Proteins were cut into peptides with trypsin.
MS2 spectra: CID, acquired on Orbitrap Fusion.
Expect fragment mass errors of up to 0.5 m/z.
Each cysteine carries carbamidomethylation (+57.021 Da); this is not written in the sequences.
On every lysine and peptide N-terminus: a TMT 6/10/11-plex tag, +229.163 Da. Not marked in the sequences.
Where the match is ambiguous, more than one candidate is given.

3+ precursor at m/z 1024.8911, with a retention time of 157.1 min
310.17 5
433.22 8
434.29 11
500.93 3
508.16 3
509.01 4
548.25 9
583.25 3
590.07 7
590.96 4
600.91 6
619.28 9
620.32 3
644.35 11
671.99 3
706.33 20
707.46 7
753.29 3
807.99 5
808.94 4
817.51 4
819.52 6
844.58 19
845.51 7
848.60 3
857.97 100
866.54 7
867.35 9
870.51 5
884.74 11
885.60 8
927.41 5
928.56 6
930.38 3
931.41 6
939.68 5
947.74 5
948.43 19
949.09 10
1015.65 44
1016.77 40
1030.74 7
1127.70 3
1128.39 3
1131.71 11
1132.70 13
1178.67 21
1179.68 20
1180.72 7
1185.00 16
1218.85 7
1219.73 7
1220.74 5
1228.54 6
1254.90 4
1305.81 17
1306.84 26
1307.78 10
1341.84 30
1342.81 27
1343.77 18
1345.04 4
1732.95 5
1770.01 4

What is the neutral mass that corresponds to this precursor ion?
Multiplying (m/z − 1.00728) by 3 gives a neutral mass of 3071.651 Da.

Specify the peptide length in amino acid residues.
Residue count: 25.

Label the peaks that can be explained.
310.17,y4^2
433.22,y2
434.29,b2
548.25,y3
590.07,y9^2
619.28,y4
620.32,y4 iso1
644.35,b4
706.33,y5
707.46,y5 iso1
807.99,b14-18^2
819.52,y6
844.58,b6
845.51,b6 iso1
866.54,b15^2
884.74,y14^2
931.41,b7
948.43,b16^2
1015.65,y8
1127.70,b19^2
1131.71,b9
1178.67,y9
1305.81,b11
1341.84,y10
1342.81,y10 iso1

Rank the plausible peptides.
GFPLTVSSLSSPETVYYPVLSADGK
Estimated confidence: 99%

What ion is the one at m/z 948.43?
What appears at m/z 948.43 is b16^2, namely the first 16 residues (GFPLTVSSLSSPETVY), charge 2+.